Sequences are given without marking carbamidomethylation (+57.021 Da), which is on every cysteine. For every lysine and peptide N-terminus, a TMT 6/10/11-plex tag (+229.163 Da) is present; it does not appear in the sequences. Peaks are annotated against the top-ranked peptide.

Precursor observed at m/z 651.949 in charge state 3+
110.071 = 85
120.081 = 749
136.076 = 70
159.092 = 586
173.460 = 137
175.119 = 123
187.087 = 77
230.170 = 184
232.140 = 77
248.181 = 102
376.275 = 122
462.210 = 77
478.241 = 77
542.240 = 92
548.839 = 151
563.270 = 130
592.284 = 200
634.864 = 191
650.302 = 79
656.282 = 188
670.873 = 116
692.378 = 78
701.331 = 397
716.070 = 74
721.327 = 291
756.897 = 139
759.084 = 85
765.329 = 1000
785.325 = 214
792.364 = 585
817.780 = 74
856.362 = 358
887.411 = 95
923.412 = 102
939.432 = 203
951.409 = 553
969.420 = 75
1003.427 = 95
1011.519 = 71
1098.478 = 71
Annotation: y1 +R at 175.119 | y2 +G at 232.140 | y4 +YM(+15.99) at 542.240 | y5 +N at 656.282 | y6 +E at 785.325 | y7 +A at 856.362 | y8 +F at 1003.427 | b3 +AM(+15.99)D at 563.270 | b4 +S at 650.302 | b5 +D at 765.329 | b6 +W at 951.409 | b7 +F at 1098.478 | y4-64 at 478.241 | y5-64 at 592.284 | y6-64 at 721.327 | y7-64 at 792.364 | y8-64 at 939.432 | b5-64 at 701.331 | b6-64 at 887.411 | a6 at 923.412 | imm. F at 120.081 | imm. Y at 136.076 | imm. W at 159.092 | cleaved tag at 230.170
Candidate: AM(+15.99)DSDWFAENYM(+15.99)GR
Est. probability: 0.99
Formula: C81[13C]4H121N20[15N]O28S2 | Bond coverage: 10 of 13 | Protein match: Trifunctional enzyme subunit beta, mitochondrial (HADHB, P55084) | Order taken from the database: A1-D3, Y11-M12

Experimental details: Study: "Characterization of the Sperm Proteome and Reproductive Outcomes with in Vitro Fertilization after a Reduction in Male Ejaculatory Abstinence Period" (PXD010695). Source organism: Homo sapiens. The sample: material: sperm from semen; clinical group: normal. Enzyme used for proteolysis: trypsin. Spectra were acquired by HCD fragmentation; the instrument was Orbitrap Fusion.